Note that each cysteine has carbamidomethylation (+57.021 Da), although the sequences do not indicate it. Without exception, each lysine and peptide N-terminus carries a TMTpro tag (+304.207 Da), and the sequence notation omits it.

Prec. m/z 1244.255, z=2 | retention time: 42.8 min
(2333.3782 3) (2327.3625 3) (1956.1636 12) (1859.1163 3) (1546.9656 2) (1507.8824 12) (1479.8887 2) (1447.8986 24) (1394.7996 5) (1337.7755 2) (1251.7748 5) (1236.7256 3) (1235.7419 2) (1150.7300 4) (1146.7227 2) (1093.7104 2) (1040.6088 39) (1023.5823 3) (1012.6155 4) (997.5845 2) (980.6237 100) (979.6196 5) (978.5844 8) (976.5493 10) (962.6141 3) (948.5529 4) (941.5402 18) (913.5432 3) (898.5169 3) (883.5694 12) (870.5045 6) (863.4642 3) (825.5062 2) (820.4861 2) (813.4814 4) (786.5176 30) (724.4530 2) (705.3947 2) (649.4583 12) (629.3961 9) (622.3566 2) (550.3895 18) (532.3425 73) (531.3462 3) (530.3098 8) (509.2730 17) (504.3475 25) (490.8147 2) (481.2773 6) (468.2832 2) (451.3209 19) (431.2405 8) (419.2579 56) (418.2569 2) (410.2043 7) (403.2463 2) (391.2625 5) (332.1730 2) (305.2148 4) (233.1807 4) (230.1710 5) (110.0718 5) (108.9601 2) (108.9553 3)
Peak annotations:
| m/z | ion |
|---|---|
| 451.32 | y1+ |
| 550.39 | y2+ |
| 649.46 | y3+ |
| 786.52 | y4+ |
| 883.57 | y5+ |
| 980.62 | y6+ |
| 1093.71 | y7+ |
| 1150.73 | y8+ |
| 1251.77 | y9+ |
| 1447.90 | y11+ |
| 724.45 | y11++ |
| 1546.97 | y12+ |
| 1859.12 | y16+ |
| 1956.16 | y17+ |
| 978.58 | y17++ |
| 419.26 | b1+ |
| 532.34 | b2+ |
| 629.40 | b3+ |
| 813.48 | b5+ |
| 870.50 | b6+ |
| 941.54 | b7+ |
| 1040.61 | b8+ |
| 1236.73 | b10+ |
| 1337.78 | b11+ |
| 1394.80 | b12+ |
| 1507.88 | b13+ |
| 1023.58 | b8-NH3+ |
| 391.26 | a1+ |
| 504.35 | a2+ |
| 913.54 | a7+ |
| 1012.62 | a8+ |
| 1479.89 | a13+ |
| 1235.74 | parent-NH3++ |
| 332.17 | internal PPH |
| 410.20 | internal PPSGA |
| 431.24 | internal PPHV |
| 468.28 | internal PVTGI |
| 509.27 | internal PPSGAV |
| 530.31 | internal PPHVV |
| 110.07 | Imm-H |
| 305.21 | whole tag |
Ranking:
- NLPPSGAVPVTGIPPHVVK (99%)
Modifications: only the fixed ones
Elemental formula: C103[13C]14H193N25[15N]4O29
Calculated mass: 2486.4870 Da
Cleavages seen: 16 of 18
From protein: Ras GTPase-activating protein-binding protein 1 (G3BP1, Q13283)
Position in protein: 258-276
Protein's organism: Homo sapiens

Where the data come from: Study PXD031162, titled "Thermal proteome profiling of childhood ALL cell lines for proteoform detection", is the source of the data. Source organism: Homo sapiens. The sample: material: cells; health: childhood B cell precursor acute lymphoblastic leukemia; extract: soluble protein after heat treatment; fraction: 57. The sample was digested using trypsin. Which instrument and fragmentation? Q Exactive HF and HCD.